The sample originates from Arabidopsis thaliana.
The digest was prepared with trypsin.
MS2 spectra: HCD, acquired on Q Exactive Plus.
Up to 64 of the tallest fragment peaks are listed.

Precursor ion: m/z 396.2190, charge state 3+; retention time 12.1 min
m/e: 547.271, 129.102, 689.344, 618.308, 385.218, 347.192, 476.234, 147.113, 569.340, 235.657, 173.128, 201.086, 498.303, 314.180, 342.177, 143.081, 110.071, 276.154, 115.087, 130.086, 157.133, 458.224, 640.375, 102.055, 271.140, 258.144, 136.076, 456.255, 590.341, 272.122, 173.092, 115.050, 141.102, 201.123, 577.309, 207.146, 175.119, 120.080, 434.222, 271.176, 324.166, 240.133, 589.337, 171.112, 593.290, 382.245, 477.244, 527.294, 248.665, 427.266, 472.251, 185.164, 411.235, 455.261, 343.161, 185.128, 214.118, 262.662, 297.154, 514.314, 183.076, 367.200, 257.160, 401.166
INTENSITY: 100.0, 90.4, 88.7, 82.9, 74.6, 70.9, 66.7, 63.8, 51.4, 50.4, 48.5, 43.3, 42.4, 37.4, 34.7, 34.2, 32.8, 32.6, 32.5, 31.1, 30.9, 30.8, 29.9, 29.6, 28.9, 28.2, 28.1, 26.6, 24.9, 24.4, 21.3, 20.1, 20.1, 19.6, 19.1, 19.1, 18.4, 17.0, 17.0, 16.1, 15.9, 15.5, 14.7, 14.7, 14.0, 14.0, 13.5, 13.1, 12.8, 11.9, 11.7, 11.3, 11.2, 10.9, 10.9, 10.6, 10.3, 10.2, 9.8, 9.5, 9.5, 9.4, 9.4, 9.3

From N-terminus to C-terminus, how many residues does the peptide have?
Length: 11 residues.

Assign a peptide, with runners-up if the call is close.
AK[GG]AIAAAEAEK
Confidence: confident, 99%
Not ruled out: none

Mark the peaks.
E immonium 102.055 | internal AA-CO 115.087 | y1-H2O 129.102 | y1-NH3 130.086 | internal AA 143.081 | y1 147.113 | internal AI-CO 157.133 | internal AE-CO 173.092 | internal AE-H2O 183.076 | internal AI 185.128 | internal AE 201.086 | internal AAA 214.118 | y2-H2O 258.144 | internal AAE 272.122 | y2 276.154 | b2-NH3 297.154 | b2 314.180 | internal AAAE 343.161 | y3 347.192 | b3 385.218 | internal AEAE 401.166 | internal K[GG]AI 427.266 | y4-H2O 458.224 | y4 476.234 | b4 498.303 | y5 547.271 | b5 569.340 | y6 618.308 | b6 640.375 | y7 689.344

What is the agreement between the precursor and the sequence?
Referenced to the computed m/z of 396.2191, the error is -0.2 ppm.